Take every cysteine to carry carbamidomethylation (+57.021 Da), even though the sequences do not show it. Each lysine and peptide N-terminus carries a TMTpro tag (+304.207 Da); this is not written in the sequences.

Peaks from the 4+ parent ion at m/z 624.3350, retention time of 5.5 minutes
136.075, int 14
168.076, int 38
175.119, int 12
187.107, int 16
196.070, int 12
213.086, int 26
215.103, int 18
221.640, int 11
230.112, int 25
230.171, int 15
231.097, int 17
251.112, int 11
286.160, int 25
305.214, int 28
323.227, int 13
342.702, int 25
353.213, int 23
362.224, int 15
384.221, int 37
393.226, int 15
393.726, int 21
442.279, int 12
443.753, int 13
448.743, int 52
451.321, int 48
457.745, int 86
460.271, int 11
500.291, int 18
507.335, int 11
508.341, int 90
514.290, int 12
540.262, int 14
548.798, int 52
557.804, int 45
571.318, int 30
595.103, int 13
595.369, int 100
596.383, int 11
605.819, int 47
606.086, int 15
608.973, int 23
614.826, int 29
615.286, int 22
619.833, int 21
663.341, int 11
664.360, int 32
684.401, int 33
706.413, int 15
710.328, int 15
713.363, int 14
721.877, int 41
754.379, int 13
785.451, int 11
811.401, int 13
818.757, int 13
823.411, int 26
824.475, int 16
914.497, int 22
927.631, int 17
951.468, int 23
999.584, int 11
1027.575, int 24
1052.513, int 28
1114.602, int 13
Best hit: HELTEISNVDVETQSGK, probability 99%
Modified residues: only the fixed ones | Elemental formula: C94[13C]14H178N24[15N]4O38 | Precursor mass error: -4.0 ppm | Share of listed intensity explained: 72% | Bond coverage: 15 of 16 | Protein: Neuroblast differentiation-associated protein AHNAK (AHNAK, Q09666) | Observed mass: 2493.311 Da
What each peak is: 451.321 y1 | 508.341 y2 | 595.369 y3 | 362.224 y4²⁺ | 824.475 y5 | 442.279 b1 | 221.640 b1²⁺ | 571.318 b2 | 286.160 b2²⁺ | 684.401 b3 | 342.702 b3²⁺ | 785.451 b4 | 393.226 b4²⁺ | 914.497 b5 | 457.745 b5²⁺ | 1027.575 b6 | 514.290 b6²⁺ | 1114.602 b7 | 557.804 b7²⁺ | 614.826 b8²⁺ | 664.360 b9²⁺ | 721.877 b10²⁺ | 706.413 y4-NH3 | 353.213 y4-H2O²⁺ | 384.221 b4-H2O²⁺ | 448.743 b5-H2O²⁺ | 548.798 b7-H2O²⁺ | 605.819 b8-H2O²⁺ | 713.363 b10-NH3²⁺ | 999.584 a6 | 619.833 precursor-H2O⁴⁺ | 187.107 int. VD-CO | 213.086 int. TE-H2O | 215.103 int. VD | 230.112 int. TQ | 231.097 int. TE | 305.214 intact tag

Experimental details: Taxonomy: Homo sapiens. Conditions of this sample: run type: fraction series; material: spinal cord tissue; extract: high-pH reversed-phase peptide fraction; fraction: 55. enzyme=trypsin. Spectra were acquired by HCD fragmentation; the instrument was Orbitrap Astral.